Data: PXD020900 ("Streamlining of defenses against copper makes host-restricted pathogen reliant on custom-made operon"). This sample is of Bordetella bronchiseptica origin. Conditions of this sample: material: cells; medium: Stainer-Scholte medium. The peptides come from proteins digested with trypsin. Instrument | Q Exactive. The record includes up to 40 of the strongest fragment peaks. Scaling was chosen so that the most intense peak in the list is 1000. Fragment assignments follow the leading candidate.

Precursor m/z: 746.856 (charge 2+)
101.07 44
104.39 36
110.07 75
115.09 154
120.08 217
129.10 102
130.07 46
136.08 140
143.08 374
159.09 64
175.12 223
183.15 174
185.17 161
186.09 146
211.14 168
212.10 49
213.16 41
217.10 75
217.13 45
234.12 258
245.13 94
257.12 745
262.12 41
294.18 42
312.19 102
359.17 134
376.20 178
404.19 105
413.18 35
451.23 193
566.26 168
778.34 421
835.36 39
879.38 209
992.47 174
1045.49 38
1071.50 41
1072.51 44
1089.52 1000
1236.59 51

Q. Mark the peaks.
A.
175.12 y1 +R
451.23 y3 +FE
566.26 y4 +D
778.34 y6 +PD
879.38 y7 +T
992.47 y8 +L
1089.52 y9 +P
1236.59 y10 +F
143.08 b2 +AA
257.12 b3 +N
404.19 b4 +F
1071.50 y9-H2O
115.09 a2
376.20 a4
183.15 int(PL-CO)
186.09 int(AN)
211.14 int(PL)
217.13 int(FP-CO)
234.12 int(NF-CO)
245.13 int(FP)
262.12 int(NF)
294.18 int(PLT-H2O)
312.19 int(PLT)
359.17 int(NFP)
120.08 imm. F
1072.51 y9-H2O isotope

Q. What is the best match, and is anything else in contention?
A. AANFPLTPDDFER [0.99]